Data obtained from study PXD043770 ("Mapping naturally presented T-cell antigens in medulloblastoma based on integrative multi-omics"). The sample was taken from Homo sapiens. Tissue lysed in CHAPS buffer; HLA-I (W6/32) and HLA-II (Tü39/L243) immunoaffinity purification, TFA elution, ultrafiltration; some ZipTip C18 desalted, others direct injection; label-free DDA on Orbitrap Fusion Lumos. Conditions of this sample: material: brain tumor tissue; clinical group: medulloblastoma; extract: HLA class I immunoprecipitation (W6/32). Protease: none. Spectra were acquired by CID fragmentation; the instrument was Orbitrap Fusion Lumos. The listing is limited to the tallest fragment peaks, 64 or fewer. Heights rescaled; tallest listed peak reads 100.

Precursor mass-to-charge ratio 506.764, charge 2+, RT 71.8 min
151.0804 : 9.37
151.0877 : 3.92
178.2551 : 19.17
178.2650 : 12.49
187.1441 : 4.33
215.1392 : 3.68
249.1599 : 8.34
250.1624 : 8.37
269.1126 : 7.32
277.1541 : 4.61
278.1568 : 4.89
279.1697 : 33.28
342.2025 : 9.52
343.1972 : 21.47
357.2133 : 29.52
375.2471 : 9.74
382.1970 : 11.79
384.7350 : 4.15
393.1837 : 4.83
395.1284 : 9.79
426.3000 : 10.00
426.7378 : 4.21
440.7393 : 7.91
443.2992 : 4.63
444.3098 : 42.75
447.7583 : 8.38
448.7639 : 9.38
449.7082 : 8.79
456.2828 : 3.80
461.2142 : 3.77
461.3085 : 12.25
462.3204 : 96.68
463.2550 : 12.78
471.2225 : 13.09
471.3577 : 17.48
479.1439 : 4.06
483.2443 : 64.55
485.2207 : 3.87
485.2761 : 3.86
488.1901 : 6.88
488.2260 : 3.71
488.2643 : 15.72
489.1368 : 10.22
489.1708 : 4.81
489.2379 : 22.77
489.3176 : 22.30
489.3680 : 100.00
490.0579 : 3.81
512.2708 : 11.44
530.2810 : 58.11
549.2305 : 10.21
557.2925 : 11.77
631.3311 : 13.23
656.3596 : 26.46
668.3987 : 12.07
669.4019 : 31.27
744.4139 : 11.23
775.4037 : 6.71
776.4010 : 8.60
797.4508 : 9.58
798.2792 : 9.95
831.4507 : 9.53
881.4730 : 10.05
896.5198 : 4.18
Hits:
1. SLESLTLSY (95%)
PTMs: none
Intensity explained: 19%
Bonds covered: 4 of 8
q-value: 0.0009
From protein: Leucine-rich repeat-containing protein 41 (LRRC41, Q15345)
Location: 489-497
Species: Homo sapiens
Matched peaks:
- y2, 269.1126
- y3, 382.1970
- y4, 483.2443
- b5-H2O, 512.2708
- b5, 530.2810
- b6, 631.3311
- b7, 744.4139
- b8, 831.4507